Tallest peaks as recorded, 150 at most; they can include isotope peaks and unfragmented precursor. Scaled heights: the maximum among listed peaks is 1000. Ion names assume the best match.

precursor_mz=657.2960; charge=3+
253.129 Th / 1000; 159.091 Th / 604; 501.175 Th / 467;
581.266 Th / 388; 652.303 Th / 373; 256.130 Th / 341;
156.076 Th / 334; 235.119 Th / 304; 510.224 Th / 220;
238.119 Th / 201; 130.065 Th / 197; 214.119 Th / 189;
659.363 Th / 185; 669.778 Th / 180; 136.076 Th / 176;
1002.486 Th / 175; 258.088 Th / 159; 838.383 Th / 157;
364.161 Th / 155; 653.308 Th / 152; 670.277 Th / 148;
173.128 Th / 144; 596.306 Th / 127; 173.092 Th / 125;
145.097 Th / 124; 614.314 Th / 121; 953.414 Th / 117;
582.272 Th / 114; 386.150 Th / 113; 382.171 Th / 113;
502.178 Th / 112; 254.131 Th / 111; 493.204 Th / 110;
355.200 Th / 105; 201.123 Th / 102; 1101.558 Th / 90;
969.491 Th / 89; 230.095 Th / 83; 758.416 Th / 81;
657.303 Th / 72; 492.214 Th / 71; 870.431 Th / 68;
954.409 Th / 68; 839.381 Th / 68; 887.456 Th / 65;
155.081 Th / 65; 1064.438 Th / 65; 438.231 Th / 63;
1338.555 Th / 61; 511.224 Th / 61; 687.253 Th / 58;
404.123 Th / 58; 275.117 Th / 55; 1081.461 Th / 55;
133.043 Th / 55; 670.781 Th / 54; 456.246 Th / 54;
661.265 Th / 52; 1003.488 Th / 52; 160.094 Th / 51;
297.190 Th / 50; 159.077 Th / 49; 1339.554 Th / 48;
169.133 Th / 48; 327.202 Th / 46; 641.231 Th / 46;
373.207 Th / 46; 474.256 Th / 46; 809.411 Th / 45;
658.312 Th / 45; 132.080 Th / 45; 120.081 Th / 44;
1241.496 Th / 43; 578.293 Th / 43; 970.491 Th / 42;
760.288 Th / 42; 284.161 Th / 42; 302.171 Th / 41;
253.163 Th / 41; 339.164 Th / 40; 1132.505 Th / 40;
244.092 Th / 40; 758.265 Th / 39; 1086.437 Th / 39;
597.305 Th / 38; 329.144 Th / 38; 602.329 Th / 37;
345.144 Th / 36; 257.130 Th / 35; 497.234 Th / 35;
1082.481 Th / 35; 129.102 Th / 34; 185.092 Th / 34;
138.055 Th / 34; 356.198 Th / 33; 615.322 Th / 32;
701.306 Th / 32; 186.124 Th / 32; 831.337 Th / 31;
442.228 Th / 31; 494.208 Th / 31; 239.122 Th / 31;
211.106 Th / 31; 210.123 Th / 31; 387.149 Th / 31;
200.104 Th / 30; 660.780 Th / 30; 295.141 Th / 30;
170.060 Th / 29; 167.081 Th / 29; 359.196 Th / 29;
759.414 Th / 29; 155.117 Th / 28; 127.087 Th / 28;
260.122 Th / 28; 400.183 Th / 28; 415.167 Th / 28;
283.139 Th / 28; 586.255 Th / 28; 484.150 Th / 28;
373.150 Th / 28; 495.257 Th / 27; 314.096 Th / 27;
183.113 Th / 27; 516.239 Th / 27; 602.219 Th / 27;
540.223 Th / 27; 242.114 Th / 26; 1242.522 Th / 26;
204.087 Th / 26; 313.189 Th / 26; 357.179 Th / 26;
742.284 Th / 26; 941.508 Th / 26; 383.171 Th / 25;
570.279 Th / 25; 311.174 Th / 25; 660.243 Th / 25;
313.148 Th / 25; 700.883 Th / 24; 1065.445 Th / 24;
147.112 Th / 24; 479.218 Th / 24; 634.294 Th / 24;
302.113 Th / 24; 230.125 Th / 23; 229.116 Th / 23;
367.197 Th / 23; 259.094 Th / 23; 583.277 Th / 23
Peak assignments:
ion	m/z
y1	156.076
y2	253.129
y3	382.171
y4	510.224
y5	581.266
y6	652.303
y7	838.383
y8	953.414
y9	1081.461
y10	1241.496
y11	1338.555
y11++	669.778
b2	173.092
b4	373.207
b5	474.256
y2-H2O	235.119
y3-H2O	364.161
y4-H2O	492.214
y4-NH3	493.204
y6-H2O	634.294
y9-NH3	1064.438
y11-H2O++	660.780
y11-NH3++	661.265
b2-H2O	155.081
b3-H2O	256.130
b4-H2O	355.200
b5-H2O	456.246
b7-H2O	614.314
a2	145.097
TG internal	159.077
TV-CO internal	173.128
TV-H2O internal	183.113
AQ internal	200.104
TV internal	201.123
PC(+57.02)-CO internal	230.095
TGT-H2O internal	242.114
QD internal	244.092
PC(+57.02) internal	258.088
TGT internal	260.122
TTV-H2O internal	284.161
DW internal	302.113
TTV internal	302.171
AQE internal	329.144
DWA internal	373.150
PC(+57.02)Q internal	386.150
AAQE internal	400.183
C(+57.02)QD internal	404.123
PC(+57.02)QD internal	501.175
PC(+57.02)QDW internal	687.253
immonium C(cam)	133.043
immonium W	159.091
immonium W iso1	160.094
y2 iso1	254.131
b3-H2O iso1	257.130
PC(+57.02) internal iso1	259.094
y3 iso1	383.171
PC(+57.02)Q internal iso1	387.149
y4-NH3 iso1	494.208
PC(+57.02)QD internal iso1	502.178
y4 iso1	511.224
y5 iso1	582.272
y5 iso2	583.277
b7-H2O iso1	615.322
y6 iso1	653.308
y11++ iso1	670.277
y11++ iso2	670.781
y7 iso1	839.381
y8 iso1	954.409
y9-NH3 iso1	1065.445
y11 iso1	1339.554
What it could be: {"ATTVTGTPC(+57.02)QDWAAQEPH": 0.99}
Chemical formula: C83H124N24O30S
Calculated monoisotopic mass: 1968.8636 Da
Matched intensity: 68%
Backbone bonds with an ion: 14 of 17
Protein: Plasminogen (PLG, P00747)
Location: 494-511

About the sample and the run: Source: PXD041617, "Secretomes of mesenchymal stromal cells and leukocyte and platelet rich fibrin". The sample was sourced from Homo sapiens. Sample details: material: L-PRF conditioned medium; extract: conditioned medium, 3 kDa ultrafiltration. Enzymatic digestion was performed using trypsin. The instrument was LTQ Orbitrap Elite, and the fragmentation method was HCD.